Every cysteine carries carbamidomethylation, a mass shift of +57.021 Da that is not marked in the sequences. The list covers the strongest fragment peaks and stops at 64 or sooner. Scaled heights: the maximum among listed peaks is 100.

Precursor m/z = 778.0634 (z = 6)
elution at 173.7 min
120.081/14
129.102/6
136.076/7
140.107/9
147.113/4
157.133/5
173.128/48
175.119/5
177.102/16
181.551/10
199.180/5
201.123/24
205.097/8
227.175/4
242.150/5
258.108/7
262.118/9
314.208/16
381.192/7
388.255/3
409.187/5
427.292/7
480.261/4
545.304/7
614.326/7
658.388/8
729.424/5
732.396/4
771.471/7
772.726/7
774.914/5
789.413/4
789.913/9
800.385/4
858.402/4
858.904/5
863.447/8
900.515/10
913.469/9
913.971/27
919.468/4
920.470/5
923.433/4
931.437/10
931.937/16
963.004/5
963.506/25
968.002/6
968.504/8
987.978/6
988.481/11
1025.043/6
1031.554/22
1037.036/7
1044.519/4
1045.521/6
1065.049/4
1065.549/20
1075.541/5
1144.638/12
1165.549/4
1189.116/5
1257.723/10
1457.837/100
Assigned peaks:
immonium F: 120.081
immonium Y: 136.076
a2: 173.128
y1: 175.119
b2: 201.123
y12(2+): 800.385
y14(2+): 931.437
y14(2+) iso1: 931.937
y15(2+): 987.978
y15(2+) iso1: 988.481
y16(2+): 1044.519
Assignment: SIVDYKPNLDLLEQQHQLIQEALIFDNK(+56.03)HTNYTMEHIR
Reliability: 35%
Also possible: something unlisted 65%

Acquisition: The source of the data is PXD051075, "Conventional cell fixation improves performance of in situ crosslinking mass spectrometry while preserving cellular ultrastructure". The study covers Escherichia coli and Homo sapiens. Experimental condition: strain: A549; material: cells; treatment: 4% formaldehyde fixation; dose: 1 mM labeling reagent; time: 30 min labeling; medium: Ham's F-12K with 10% FBS. The proteins were cleaved with trypsin. These are HCD spectra acquired on Orbitrap Eclipse.